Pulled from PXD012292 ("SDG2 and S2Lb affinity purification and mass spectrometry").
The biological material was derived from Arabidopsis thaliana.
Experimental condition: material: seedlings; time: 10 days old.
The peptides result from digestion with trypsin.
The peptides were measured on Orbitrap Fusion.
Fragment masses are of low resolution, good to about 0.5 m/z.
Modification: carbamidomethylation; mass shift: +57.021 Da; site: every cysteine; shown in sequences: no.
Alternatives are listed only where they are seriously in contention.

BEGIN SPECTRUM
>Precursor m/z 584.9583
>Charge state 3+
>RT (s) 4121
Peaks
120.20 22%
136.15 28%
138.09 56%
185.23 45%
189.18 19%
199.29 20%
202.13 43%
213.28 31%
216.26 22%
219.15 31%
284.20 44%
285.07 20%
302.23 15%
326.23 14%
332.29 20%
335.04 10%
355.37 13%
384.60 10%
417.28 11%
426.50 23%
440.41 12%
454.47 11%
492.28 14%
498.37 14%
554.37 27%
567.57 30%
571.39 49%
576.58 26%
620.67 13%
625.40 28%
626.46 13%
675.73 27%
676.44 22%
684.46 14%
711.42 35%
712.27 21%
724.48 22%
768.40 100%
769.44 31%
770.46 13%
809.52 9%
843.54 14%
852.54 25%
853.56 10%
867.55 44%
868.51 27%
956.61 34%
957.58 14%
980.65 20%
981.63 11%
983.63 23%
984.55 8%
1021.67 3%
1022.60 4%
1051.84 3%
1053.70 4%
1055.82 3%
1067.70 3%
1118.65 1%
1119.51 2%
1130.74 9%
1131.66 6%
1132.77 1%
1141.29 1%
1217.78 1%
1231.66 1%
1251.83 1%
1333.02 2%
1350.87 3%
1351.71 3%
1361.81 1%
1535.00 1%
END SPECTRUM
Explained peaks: 417.28 = y3 +LER, 554.37 = y4 +H, 625.40 = y5 +A, 724.48 = y6 +V, 852.54 = y7 +Q, 983.63 = y8 +M, 492.28 = y8^2, 1130.74 = y9 +F, 1350.87 = y11 +GY, 675.73 = y11^2, 711.42 = y12^2 +A, 219.15 = b2 +AM[Oxidation], 332.29 = b3 +L, 202.13 = b4^2 or b2-NH3, 120.20 = imm F, 136.15 = imm Y, 626.46 = y5 isotope, 853.56 = y7 isotope, 984.55 = y8 isotope, 1131.66 = y9 isotope, 1351.71 = y11 isotope
Candidates, best first:
1) AM[Oxidation]LAGYFMQVAHLER, probability 99%
Calculated mass: 1751.8487 Da
Precursor mass error: +2.5 ppm
Neutral mass: 1751.853 Da